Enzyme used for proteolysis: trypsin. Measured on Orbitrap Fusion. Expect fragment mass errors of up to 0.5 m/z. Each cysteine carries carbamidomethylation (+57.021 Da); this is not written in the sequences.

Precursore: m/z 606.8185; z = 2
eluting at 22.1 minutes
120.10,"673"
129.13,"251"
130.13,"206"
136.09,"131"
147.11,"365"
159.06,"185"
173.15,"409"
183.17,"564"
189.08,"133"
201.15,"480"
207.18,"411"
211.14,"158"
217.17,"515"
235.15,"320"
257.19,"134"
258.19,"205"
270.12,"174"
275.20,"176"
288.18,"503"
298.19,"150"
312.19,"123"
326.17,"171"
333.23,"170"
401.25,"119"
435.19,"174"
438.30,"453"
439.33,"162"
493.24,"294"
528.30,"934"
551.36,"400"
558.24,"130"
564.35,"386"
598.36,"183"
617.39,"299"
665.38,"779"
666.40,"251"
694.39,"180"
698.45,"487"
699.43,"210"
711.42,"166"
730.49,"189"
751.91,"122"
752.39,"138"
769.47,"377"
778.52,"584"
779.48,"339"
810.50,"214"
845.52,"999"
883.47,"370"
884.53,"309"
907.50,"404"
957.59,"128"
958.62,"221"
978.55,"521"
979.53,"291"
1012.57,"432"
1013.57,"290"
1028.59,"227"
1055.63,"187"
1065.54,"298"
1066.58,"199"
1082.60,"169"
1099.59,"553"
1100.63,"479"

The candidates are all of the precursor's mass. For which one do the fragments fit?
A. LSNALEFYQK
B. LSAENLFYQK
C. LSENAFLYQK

C fits best.

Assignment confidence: secure, 99%
Peak labels: y1 +K at 147.11; y2 +Q at 275.20; y3 +Y at 438.30; y4 +L at 551.36; y5 +F at 698.45; y6 +A at 769.47; y7 +N at 883.47; y8 +E at 1012.57; y9 +S at 1099.59; b2 +LS at 201.15; b9 at 1066.58; y1-H2O at 129.13; y2-H2O at 257.19; y2-NH3 at 258.19; y9-NH3 at 1082.60; b2-H2O at 183.17; b3-H2O at 312.19; a2 at 173.15; F immonium at 120.10; Y immonium at 136.09; y3 13C at 439.33; y5 13C at 699.43; y8 13C at 1013.57; y9 13C at 1100.63